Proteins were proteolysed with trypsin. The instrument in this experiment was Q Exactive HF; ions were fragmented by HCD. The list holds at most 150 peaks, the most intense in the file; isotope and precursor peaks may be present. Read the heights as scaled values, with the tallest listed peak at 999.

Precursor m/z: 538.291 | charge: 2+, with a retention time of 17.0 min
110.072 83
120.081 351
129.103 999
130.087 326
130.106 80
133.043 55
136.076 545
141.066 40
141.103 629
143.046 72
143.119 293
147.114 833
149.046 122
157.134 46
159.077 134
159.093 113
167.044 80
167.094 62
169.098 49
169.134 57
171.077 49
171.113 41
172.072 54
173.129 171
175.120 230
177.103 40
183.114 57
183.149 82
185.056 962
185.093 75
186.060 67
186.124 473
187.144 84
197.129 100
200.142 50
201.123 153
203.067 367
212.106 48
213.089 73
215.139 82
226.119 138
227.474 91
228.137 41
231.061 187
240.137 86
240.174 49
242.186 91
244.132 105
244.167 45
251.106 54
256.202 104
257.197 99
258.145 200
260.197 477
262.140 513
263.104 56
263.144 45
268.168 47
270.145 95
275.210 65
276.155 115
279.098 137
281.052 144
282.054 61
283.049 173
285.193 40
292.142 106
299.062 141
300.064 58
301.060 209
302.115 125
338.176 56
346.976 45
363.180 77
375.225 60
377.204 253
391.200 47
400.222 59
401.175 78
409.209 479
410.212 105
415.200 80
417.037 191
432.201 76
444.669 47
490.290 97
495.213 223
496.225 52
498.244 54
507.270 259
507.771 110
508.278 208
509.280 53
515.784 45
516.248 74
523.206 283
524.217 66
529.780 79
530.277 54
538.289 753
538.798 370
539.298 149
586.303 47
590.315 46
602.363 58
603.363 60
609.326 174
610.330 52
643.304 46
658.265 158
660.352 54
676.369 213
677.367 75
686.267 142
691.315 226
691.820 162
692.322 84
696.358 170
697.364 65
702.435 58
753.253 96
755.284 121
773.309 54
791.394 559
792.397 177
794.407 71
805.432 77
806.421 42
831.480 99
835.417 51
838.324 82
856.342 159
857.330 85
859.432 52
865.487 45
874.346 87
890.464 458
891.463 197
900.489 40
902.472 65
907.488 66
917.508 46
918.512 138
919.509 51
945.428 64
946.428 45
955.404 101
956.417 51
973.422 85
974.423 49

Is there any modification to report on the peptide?
Yes; carbamidomethylation on the N-terminus.

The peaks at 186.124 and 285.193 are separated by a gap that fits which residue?
gap=99.069; residue=valine (V); residue mass=99.068

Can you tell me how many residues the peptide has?
Residues: 8.

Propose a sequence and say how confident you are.
[Carbamidomethyl]-KVDWLTEK (85%); else K[Carbamidomethyl]VDWLTEK (5%)

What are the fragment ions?
  129.103 y1-18
  147.114 y1
  791.394 y6
  186.124 b1
  890.464 y7
  130.087 y1-17
  377.204 y3
  676.369 y5
  258.145 y2-18
  891.463 y7 M+1
  792.397 y6 M+1
  276.155 y2
  159.093 immonium W
  257.197 a2
  490.290 y4
  415.200 int(DWL)
  130.106 y1-18 M+1
  529.780 prec-17^2
  677.367 y5 M+1
  516.248 int(DWLT)
  400.222 b3
  530.277 prec-17^2 M+1
  268.168 b2-17
  586.303 b4
  285.193 b2